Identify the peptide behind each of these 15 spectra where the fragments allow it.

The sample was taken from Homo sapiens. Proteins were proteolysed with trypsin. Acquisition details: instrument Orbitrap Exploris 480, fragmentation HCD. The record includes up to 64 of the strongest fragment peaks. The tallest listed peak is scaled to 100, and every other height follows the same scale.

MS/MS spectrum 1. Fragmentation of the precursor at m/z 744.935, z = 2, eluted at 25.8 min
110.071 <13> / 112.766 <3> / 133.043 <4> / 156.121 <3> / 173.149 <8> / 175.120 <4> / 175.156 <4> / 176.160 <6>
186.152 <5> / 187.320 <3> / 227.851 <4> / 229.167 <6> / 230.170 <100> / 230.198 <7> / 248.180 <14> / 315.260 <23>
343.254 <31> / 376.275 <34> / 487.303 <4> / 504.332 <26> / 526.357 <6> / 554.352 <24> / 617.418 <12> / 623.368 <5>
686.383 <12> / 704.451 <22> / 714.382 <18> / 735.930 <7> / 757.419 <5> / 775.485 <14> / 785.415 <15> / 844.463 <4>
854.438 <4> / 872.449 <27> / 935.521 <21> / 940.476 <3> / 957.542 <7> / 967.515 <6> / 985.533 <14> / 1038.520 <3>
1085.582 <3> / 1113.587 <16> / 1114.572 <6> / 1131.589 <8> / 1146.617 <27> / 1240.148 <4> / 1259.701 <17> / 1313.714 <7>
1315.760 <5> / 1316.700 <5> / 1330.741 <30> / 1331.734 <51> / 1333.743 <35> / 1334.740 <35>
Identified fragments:
376.275 → y1 +K[TMT6plex]
504.332 → y2 +Q
617.418 → y3 +I
704.451 → y4 +S
775.485 → y5 +A
935.521 → y6 +C[Carbamidomethyl]
554.352 → b4
714.382 → b5 +C[Carbamidomethyl]
785.415 → b6 +A
872.449 → b7 +S
985.533 → b8 +I
1113.587 → b9 +Q
487.303 → y2-17
854.438 → b7-18
967.515 → b8-18
526.357 → a4
686.383 → a5
757.419 → a6
957.542 → a8
735.930 → parent-18(2+)
133.043 → imm. C(cam)
230.170 → tag ion
Potential peptides:
  QRLRC[Carbamidomethyl]ASIQK[TMT6plex] (0.99)

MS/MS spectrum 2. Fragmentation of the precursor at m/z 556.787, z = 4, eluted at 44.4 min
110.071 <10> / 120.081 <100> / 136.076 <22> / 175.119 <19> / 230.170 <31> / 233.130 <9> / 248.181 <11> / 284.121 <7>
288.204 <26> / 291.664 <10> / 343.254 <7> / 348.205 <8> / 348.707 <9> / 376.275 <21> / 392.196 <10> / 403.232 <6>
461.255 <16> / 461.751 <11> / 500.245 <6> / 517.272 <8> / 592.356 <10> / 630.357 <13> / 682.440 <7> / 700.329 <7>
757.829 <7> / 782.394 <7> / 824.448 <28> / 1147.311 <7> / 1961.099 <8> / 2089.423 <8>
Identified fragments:
175.119 → y1 +R
288.204 → y2 +L
403.232 → y3 +N[Deamidated]
517.272 → y4 +N
630.357 → y5 +I
291.664 → b3(2+) +[TMT6plex]-THN
348.205 → b4(2+) +L
824.448 → b5 +E
461.255 → b6(2+) +P
500.245 → y4-17
110.071 → imm. H
120.081 → imm. F
136.076 → imm. Y
230.170 → tag ion
Potential peptides:
  [TMT6plex]-THNLEPYFESFINN[Deamidated]LR (0.98)

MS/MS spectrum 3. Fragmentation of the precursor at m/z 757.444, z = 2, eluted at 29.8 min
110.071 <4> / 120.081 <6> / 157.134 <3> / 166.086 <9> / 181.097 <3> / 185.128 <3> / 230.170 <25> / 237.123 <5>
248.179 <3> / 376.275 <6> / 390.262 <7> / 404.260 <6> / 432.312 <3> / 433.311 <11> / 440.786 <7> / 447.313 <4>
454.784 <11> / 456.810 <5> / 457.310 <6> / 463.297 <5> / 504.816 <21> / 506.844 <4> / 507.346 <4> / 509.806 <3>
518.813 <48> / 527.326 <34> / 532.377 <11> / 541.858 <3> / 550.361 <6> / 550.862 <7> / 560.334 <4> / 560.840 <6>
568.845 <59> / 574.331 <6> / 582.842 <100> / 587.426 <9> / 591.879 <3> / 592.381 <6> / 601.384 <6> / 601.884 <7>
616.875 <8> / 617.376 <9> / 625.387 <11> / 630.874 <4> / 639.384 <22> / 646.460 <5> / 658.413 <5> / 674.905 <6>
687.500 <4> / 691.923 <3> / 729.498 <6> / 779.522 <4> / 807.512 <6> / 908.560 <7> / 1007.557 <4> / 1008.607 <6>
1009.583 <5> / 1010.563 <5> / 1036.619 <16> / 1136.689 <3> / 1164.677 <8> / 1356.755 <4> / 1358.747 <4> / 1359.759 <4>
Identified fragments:
166.086 → y1 +F
237.123 → y2 +A
587.426 → b1 +[TMT6plex]-K[TMT6plex]
807.512 → b3 +GY
908.560 → b4 +T
454.784 → b4(2+)
1036.619 → b5 +Q
518.813 → b5(2+)
1164.677 → b6 +Q
582.842 → b6(2+)
639.384 → b7(2+) +L
674.905 → b8(2+) +A
509.806 → b5-18(2+)
574.331 → b6-17(2+)
630.874 → b7-17(2+)
779.522 → a3
1136.689 → a6
157.134 → internal-LA-28
185.128 → internal-LA
120.081 → imm. F
230.170 → tag ion
Potential peptides:
  [TMT6plex]-K[TMT6plex]GYTQQLAF (0.99)

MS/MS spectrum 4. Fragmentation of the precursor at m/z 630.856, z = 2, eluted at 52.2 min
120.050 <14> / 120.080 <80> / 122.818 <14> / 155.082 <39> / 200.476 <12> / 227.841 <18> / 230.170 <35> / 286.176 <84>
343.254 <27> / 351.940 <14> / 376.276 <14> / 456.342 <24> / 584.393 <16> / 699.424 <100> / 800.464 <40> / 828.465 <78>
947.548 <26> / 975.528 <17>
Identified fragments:
286.176 → y3 +PGI
343.254 → b1 +[TMT6plex]-L
456.342 → b2 +L
584.393 → b3 +Q
699.424 → b4 +D
828.465 → b5 +E
975.528 → b6 +F
155.082 → internal-PG
120.080 → imm. F
230.170 → tag ion
Potential peptides:
  [TMT6plex]-LLQDEFPGI (0.99)

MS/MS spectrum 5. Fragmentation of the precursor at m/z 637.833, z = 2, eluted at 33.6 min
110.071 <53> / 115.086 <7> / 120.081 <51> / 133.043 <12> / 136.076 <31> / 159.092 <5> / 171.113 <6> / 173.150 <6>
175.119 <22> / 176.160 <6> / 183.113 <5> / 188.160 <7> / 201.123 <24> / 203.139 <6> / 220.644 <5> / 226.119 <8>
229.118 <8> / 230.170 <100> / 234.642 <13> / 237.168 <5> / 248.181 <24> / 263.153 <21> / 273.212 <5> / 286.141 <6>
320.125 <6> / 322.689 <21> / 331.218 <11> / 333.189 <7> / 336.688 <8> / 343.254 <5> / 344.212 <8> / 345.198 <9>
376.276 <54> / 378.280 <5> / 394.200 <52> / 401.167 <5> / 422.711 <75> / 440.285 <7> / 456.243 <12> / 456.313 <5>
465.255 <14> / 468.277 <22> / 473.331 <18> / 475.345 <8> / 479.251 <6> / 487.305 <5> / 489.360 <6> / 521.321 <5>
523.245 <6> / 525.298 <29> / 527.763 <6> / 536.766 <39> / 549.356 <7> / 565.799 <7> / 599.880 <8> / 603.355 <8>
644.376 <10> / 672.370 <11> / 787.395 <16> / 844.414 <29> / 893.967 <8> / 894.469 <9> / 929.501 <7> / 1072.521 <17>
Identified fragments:
203.139 → y2 +LA
331.218 → b1 +[TMT6plex]-T
468.277 → b2 +H
525.298 → b3 +G
672.370 → b4 +F
787.395 → b5 +D
394.200 → b5(2+)
844.414 → b6 +G
422.711 → b6(2+)
479.251 → b7(2+) +L
1072.521 → b8 +D
536.766 → b8(2+)
527.763 → b8-18(2+)
440.285 → a2
644.376 → a4
171.113 → internal-GL
201.123 → internal-LD-28
229.118 → internal-LD
286.141 → internal-DGL
320.125 → internal-GFD
401.167 → internal-DGLD
110.071 → imm. H
120.081 → imm. F
230.170 → tag ion
Potential peptides:
  [TMT6plex]-THGFDGLDLA (0.99)

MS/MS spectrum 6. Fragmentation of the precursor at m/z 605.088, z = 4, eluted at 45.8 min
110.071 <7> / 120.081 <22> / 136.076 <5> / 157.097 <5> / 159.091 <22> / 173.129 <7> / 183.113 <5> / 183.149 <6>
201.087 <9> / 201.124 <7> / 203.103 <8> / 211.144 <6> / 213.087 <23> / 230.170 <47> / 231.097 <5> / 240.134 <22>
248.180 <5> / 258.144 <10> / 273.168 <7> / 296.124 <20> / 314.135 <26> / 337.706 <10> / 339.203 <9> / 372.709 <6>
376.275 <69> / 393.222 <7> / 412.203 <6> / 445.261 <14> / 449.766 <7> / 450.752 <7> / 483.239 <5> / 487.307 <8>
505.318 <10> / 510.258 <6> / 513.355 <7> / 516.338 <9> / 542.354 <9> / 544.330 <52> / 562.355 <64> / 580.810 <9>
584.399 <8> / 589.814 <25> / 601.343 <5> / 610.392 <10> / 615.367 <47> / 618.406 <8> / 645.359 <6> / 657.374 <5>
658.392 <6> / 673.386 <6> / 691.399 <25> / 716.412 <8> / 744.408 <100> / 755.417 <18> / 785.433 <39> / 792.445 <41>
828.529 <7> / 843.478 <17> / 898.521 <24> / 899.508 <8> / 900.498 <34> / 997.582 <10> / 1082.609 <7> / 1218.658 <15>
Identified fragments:
376.275 → y1 +K[TMT6plex]
562.355 → y2 +W
691.399 → y3 +E
792.445 → y4 +T
1218.658 → y8
445.261 → b3 +[TMT6plex]-SAG
544.330 → b4 +V
615.367 → b5 +A
744.408 → b6 +E
843.478 → b7 +V
900.498 → b8 +G
273.168 → y2-17(2+)
673.386 → y3-18
1082.609 → b10-18
516.338 → a4
716.412 → a6
157.097 → internal-GV
173.129 → internal-VT-28
183.113 → internal-VT-18
201.087 → internal-AE
201.124 → internal-VT
203.103 → internal-TE-28
213.087 → internal-PD
231.097 → internal-TE
240.134 → internal-GVT-18
258.144 → internal-GVT
296.124 → internal-PDT-18
314.135 → internal-PDT
159.091 → imm. W
230.170 → tag ion
Potential peptides:
  [TMT6plex]-SAGVAEVGVTVPDTITEWK[TMT6plex] (0.99)

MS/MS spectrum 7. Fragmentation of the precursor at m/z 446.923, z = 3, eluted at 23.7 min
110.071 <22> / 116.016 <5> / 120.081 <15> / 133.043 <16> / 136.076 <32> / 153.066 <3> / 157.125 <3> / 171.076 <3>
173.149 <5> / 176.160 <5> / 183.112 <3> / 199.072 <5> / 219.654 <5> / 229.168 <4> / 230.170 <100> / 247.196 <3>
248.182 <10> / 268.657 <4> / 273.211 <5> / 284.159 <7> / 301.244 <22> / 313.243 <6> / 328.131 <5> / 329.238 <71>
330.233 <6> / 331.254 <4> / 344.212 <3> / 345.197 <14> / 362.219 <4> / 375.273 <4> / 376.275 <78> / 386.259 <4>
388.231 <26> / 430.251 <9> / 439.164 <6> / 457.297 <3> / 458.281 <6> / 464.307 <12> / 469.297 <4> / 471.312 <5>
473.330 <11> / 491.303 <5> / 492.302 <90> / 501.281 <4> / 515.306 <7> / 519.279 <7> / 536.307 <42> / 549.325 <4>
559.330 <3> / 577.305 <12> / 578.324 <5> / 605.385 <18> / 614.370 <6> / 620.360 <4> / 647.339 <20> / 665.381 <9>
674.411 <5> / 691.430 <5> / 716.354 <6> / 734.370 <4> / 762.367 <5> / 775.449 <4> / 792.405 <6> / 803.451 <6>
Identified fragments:
376.275 → y1 +K[TMT6plex]
536.307 → y2 +C[Carbamidomethyl]
268.657 → y2(2+)
647.339 → y3 +E[Dehydrated]
734.370 → y4 +S
329.238 → b1 +[TMT6plex]-V
492.302 → b2 +Y
605.385 → b3 +L
803.451 → b5 +SE[Dehydrated]
519.279 → y2-17
716.354 → y4-18
674.411 → b4-18
301.244 → a1
464.307 → a2
171.076 → internal-SE[Dehydrated]-28
199.072 → internal-SE[Dehydrated]
133.043 → imm. C(cam)
136.076 → imm. Y
230.170 → tag ion
Potential peptides:
  [TMT6plex]-VYLSE[Dehydrated]C[Carbamidomethyl]K[TMT6plex] (0.55)
  [TMT6plex]-VYLS[Dehydrated]EC[Carbamidomethyl]K[TMT6plex] (0.35)
Too few site-determining ions to place the modification firmly.

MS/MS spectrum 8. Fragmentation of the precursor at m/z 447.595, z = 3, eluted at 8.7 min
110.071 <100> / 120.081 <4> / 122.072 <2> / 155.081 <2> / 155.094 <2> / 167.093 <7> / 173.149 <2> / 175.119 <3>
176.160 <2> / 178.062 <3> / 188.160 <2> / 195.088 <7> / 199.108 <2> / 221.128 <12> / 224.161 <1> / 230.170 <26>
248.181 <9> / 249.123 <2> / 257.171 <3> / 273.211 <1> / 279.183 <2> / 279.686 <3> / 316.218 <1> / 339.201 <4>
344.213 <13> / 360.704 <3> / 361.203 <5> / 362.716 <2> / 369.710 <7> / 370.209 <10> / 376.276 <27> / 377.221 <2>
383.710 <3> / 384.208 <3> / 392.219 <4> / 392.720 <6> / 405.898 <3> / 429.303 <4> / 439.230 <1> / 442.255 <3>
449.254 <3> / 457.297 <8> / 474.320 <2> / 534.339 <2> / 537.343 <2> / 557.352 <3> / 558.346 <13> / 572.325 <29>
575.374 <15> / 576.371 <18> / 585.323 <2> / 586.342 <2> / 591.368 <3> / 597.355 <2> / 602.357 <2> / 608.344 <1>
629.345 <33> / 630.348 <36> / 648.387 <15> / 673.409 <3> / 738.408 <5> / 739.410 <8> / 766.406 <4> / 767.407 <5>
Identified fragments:
376.276 → y1 +K[TMT6plex]
224.161 → y2(2+) +A
575.374 → y3 +Q
344.213 → b1 +[TMT6plex]-N
457.297 → b2 +I
572.325 → b3 +N[Deamidated]
629.345 → b4 +G
766.406 → b5 +H
383.710 → b5(2+)
558.346 → y3-17
316.218 → a1
429.303 → a2
738.408 → a5
167.093 → internal-GH-28
195.088 → internal-GH
110.071 → imm. H
230.170 → tag ion
Potential peptides:
  [TMT6plex]-NIN[Deamidated]GHQAK[TMT6plex] (0.99)

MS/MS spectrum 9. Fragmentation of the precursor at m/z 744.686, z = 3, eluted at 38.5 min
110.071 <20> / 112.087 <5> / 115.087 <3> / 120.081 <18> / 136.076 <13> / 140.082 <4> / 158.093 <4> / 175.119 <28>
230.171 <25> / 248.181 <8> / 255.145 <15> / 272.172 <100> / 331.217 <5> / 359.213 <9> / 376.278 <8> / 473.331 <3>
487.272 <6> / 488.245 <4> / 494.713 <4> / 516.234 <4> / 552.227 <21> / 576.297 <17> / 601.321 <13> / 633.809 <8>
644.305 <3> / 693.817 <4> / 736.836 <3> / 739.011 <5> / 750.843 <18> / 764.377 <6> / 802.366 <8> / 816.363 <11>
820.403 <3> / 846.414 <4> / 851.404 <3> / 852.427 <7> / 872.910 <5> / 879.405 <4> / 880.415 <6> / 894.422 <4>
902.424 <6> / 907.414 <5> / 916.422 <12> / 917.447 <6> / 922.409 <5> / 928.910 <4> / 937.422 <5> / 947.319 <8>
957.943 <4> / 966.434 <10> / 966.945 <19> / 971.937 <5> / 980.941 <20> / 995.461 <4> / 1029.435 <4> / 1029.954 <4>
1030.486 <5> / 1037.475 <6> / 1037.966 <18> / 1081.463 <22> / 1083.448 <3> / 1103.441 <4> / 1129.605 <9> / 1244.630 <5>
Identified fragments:
175.119 → y1 +R
272.172 → y2 +P
488.245 → y4 +SE
846.414 → y7 +NMI
917.447 → y8 +A
1129.605 → y10 +VL
633.809 → y11(2+) +D[Cation:Na]
816.363 → y14(2+) +YSD
937.422 → y16(2+) +QN
359.213 → b1 +[TMT6plex]-E
487.272 → b2 +Q
601.321 → b3 +N
764.377 → b4 +Y
851.404 → b5 +S
966.434 → b6 +D
1103.441 → b7 +D[Cation:Na]
158.093 → y1-17
255.145 → y2-17
928.910 → y16-17(2+)
331.217 → a1
739.011 → parent-17(3+)
112.087 → imm. R-17
136.076 → imm. Y
230.171 → tag ion
Potential peptides:
  [TMT6plex]-EQNYSDDVLANMISEPR with a sodium ion in place of a proton (+21.982 Da); the site is not settled (0.90)

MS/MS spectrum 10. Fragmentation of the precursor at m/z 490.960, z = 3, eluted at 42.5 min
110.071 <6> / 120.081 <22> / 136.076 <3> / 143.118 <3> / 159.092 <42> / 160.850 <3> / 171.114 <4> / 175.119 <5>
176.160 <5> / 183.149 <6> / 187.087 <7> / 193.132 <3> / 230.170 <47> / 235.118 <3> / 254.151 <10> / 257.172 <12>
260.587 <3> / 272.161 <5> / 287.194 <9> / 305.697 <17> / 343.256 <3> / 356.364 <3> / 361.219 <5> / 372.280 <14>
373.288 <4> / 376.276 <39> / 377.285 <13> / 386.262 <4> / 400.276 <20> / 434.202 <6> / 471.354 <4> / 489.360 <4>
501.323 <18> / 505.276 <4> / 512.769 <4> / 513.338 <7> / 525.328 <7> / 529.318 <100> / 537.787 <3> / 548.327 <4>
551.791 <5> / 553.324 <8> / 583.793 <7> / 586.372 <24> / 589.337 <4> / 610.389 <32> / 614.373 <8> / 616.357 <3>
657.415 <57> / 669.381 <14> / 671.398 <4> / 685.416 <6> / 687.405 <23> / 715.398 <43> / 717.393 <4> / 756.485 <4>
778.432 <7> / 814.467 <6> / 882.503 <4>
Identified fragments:
376.276 → y1 +K[TMT6plex]
489.360 → y2 +I
586.372 → y3 +N[Ammonia-loss]
657.415 → y4 +A
756.485 → y5 +V
287.194 → b1 +[TMT6plex]-G
400.276 → b2 +L
529.318 → b3 +E
715.398 → b4 +W
814.467 → b5 +V
372.280 → a2
501.323 → a3
687.405 → a4
143.118 → internal-VA-28
171.114 → internal-VA
159.092 → imm. W
230.170 → tag ion
Potential peptides:
  [TMT6plex]-GLEWVAN[Ammonia-loss]IK[TMT6plex] (0.75)
  something else (0.25)

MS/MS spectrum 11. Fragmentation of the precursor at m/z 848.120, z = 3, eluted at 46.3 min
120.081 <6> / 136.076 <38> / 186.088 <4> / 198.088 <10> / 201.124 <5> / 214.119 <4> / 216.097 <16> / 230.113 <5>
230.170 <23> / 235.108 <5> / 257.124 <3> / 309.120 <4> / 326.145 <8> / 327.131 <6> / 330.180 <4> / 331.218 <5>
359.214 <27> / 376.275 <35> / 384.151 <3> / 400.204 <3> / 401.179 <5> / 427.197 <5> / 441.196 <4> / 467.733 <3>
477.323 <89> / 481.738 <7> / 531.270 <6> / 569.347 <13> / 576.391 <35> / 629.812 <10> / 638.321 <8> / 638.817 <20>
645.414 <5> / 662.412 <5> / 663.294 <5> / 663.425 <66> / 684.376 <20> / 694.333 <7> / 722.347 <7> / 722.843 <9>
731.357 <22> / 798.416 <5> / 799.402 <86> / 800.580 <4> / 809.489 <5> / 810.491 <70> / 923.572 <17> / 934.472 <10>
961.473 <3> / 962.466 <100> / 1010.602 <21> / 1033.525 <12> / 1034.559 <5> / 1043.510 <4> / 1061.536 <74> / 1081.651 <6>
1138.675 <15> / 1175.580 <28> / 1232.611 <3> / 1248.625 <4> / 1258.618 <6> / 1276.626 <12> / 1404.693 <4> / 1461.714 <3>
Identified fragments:
376.275 → y1 +K[TMT6plex]
477.323 → y2 +T
576.391 → y3 +V
663.425 → y4 +S
810.491 → y5 +F
923.572 → y6 +L
1010.602 → y7 +S
1081.651 → y8 +A
1138.675 → y9 +G
359.214 → b1 +[TMT6plex]-E
569.347 → b3 +PL
684.376 → b4 +D
799.402 → b5 +D
962.466 → b6 +Y
1061.536 → b7 +V
1175.580 → b8 +N
1276.626 → b9 +T
1404.693 → b10 +Q
1461.714 → b11 +G
645.414 → y4-18
1258.618 → b9-18
331.218 → a1
934.472 → a6
1248.625 → a9
186.088 → internal-QG
198.088 → internal-NT-18
201.124 → internal-SL
214.119 → internal-VN
216.097 → internal-NT
230.113 → internal-TQ
235.108 → internal-FS
257.124 → internal-QGA
401.179 → internal-NTQG
441.196 → internal-PLDD
120.081 → imm. F
136.076 → imm. Y
230.170 → tag ion
Potential peptides:
  [TMT6plex]-EPLDDYVNTQGASLFSVTK[TMT6plex] (0.99)

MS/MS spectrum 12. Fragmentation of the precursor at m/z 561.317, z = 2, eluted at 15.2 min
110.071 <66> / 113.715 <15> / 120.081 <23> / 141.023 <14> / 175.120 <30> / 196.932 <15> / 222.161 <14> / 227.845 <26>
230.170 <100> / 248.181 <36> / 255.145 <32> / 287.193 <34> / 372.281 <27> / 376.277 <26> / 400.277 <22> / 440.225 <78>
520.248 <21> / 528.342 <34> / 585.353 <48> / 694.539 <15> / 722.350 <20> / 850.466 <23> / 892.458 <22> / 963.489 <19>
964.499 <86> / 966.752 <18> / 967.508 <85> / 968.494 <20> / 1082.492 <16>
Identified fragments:
175.120 → y1 +R
440.225 → y4 +Q[Ammonia-loss]GP
722.350 → y7 +QGP
287.193 → b1 +[TMT6plex]-G
400.277 → b2 +I
528.342 → b3 +Q
585.353 → b4 +G
850.466 → b7 +PQ[Ammonia-loss]G
255.145 → y2-17
520.248 → y5-17
372.281 → a2
230.170 → tag ion
Potential peptides:
  [TMT6plex]-GIQGPQ[Ammonia-loss]GPR (0.65)
  something else (0.35)

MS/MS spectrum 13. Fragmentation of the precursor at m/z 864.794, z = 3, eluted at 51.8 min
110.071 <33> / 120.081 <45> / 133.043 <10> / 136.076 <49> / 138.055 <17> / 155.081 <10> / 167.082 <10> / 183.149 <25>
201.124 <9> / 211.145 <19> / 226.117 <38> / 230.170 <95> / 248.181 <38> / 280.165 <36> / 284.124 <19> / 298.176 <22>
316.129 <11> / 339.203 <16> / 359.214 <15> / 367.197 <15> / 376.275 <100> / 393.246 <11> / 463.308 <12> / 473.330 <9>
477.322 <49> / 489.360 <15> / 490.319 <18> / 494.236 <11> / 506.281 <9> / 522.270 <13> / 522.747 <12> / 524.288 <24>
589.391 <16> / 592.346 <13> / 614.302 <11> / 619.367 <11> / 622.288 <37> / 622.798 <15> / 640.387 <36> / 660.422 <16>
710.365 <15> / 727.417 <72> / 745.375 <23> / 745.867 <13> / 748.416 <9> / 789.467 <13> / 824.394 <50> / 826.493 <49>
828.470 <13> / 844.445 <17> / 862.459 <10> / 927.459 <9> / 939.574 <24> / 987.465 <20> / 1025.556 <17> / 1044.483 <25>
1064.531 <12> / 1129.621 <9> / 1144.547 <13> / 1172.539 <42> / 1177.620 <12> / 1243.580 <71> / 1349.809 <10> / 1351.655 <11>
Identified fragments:
376.275 → y1 +K[TMT6plex]
477.322 → y2 +T
640.387 → y3 +Y
727.417 → y4 +S
826.493 → y5 +V
939.574 → y6 +L
1349.809 → y10
359.214 → b1 +[TMT6plex]-E
522.270 → b2 +Y
710.365 → b4 +ST
824.394 → b5 +N
987.465 → b6 +Y
1044.483 → b7 +G
1172.539 → b8 +Q
1243.580 → b9 +A
1144.547 → a8
183.149 → internal-PL-28
201.124 → internal-LS
211.145 → internal-PL
280.165 → internal-PLS-18
298.176 → internal-PLS
136.076 → imm. Y
230.170 → tag ion
Potential peptides:
  [TMT6plex]-EYSTNYGQAPLSLLVSYTK[TMT6plex] (0.90)

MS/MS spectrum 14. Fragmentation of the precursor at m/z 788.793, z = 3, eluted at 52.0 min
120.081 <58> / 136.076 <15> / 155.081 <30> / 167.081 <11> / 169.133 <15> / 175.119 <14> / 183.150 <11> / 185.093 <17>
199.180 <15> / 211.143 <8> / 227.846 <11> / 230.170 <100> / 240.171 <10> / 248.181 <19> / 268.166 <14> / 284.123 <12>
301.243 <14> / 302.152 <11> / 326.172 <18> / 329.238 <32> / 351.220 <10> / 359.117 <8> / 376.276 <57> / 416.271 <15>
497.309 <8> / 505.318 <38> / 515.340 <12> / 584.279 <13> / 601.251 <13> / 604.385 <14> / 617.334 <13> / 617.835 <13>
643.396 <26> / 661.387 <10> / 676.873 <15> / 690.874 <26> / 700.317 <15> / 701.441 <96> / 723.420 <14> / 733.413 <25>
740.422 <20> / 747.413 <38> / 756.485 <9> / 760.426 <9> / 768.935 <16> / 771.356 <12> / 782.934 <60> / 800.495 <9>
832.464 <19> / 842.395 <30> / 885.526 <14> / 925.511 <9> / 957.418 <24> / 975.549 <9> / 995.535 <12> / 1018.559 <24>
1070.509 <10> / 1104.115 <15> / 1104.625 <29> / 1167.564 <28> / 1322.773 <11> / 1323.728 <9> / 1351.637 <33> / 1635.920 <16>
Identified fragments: -
Potential peptides: unknown

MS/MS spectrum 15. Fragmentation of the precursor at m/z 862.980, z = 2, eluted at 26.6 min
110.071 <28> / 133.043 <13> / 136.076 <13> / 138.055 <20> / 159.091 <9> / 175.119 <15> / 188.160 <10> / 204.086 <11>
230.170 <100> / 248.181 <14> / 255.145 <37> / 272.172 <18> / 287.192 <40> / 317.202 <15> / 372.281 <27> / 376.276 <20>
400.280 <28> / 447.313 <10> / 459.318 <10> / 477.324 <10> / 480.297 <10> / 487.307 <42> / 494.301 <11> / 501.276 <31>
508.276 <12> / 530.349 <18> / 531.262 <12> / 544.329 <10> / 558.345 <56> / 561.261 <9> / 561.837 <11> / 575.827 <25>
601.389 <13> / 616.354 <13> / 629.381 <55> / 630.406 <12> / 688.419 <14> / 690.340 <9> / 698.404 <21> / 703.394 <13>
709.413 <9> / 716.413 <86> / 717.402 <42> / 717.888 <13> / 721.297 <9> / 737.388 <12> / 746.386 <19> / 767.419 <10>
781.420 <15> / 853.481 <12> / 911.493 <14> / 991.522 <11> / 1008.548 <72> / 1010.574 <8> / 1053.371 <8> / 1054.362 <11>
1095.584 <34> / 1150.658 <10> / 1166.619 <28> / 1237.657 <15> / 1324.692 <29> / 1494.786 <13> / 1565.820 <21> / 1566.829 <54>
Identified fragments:
175.119 → y1 +R
272.172 → y2 +P
501.276 → y5 +TGA
911.493 → y9
1008.548 → y10 +P
1095.584 → y11 +S
1166.619 → y12 +A
1237.657 → y13 +A
1324.692 → y14 +S
287.192 → b1 +[TMT6plex]-G
400.280 → b2 +L
487.307 → b3 +S
558.345 → b4 +A
629.381 → b5 +A
716.413 → b6 +S
255.145 → y2-17
991.522 → y10-17
698.404 → b6-18
372.281 → a2
459.318 → a3
530.349 → a4
601.389 → a5
688.419 → a6
853.481 → parent-18(2+)
508.276 → internal-PPLAE
230.170 → tag ion
Potential peptides:
  [TMT6plex]-GLSAASPPLAETGAPR selected as M+1 (0.99)